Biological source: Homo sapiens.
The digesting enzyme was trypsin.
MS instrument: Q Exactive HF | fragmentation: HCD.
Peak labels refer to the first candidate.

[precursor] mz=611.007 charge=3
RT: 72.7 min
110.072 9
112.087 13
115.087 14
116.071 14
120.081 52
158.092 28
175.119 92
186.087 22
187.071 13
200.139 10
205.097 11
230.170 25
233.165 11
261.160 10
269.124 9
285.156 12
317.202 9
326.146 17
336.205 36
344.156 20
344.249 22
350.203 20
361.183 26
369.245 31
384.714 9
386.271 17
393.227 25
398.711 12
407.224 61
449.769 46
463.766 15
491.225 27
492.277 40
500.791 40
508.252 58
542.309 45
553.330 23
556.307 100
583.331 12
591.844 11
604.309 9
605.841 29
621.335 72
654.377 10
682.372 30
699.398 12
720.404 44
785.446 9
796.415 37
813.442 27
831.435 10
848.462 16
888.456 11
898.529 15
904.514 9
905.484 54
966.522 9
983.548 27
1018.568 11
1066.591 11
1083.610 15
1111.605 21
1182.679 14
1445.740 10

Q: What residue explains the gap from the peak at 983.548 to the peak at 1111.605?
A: With a residue mass of 128.059, glutamine (Q) matches the gap of 128.057.

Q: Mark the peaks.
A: 556.31 b8^2, 175.12 y1, 621.34 y5, 407.22 b5^2, 508.25 y4, 905.48 y8, 120.08 Imm-F, 720.40 y6, 492.28 b7^2, 796.42 b5-NH3, 682.37 b4-NH3, 605.84 b9^2, 158.09 y1-NH3, 491.23 y4-NH3, 983.55 b7, 813.44 b5, 361.18 y3, 230.17 cleaved tag, 553.33 b3-NH3, 186.09 internal-GQ, 1111.61 b8, 350.20 b4^2, 344.16 y3-NH3, 386.27 b1, 848.46 y7, 1083.61 a8, 463.77 b6^2, 187.07 internal-GE, 112.09 Imm-R-NH3, 285.16 internal-NLG, 699.40 b4, 398.71 b5-NH3^2, 233.17 internal-LF-CO, 888.46 y8-NH3, 1018.57 y9, 205.10 internal-FG, 261.16 internal-LF, 831.44 y7-NH3, 1445.74 y13, 785.45 a5, 604.31 y5-NH3, 966.52 b7-NH3

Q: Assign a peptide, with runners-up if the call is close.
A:
#1 (+229.16)-RPSENLGQVLFGER, probability 99%